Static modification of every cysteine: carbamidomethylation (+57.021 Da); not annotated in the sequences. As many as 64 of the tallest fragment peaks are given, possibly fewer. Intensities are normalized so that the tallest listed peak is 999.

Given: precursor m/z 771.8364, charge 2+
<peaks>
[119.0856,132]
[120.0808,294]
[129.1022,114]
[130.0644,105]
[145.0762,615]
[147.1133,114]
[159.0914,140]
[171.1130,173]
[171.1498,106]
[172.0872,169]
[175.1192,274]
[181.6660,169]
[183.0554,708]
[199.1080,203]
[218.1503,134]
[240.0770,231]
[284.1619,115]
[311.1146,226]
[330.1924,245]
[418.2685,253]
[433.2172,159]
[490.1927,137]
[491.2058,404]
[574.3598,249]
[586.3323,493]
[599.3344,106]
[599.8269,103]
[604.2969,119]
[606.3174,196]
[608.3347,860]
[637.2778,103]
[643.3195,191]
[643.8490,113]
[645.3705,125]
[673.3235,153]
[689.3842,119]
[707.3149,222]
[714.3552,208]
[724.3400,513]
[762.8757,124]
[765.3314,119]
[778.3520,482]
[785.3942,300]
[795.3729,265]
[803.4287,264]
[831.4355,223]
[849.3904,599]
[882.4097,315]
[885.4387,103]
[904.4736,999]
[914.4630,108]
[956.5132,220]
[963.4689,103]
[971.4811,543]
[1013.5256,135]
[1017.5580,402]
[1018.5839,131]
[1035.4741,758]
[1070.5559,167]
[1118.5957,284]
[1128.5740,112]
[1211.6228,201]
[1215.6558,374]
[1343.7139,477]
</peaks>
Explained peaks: 120.08 -> immonium F, 159.09 -> immonium W, 175.12 -> y1, 490.19 -> b5-H2O, 643.32 -> y6-CH4SO, 707.31 -> y6, 714.36 -> y7-CH4SO, 778.35 -> y7, 785.39 -> y8-CH4SO, 849.39 -> y8, 1035.47 -> y9
Top candidate: TGDSFWAAADQM[Oxidation]AR (0.90)
Elemental formula: C65H95N19O23S | Calculated monoisotopic mass: 1541.6569 Da | Precursor mass error: +0.9 ppm | Protein match: Pyruvate dehydrogenase E1 component (aceE, P9WIS9) | Species: Mycobacterium tuberculosis

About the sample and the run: Biological source: Mycobacterium tuberculosis H37Rv. The proteins were cleaved with trypsin. Instrument of acquisition: Orbitrap Eclipse.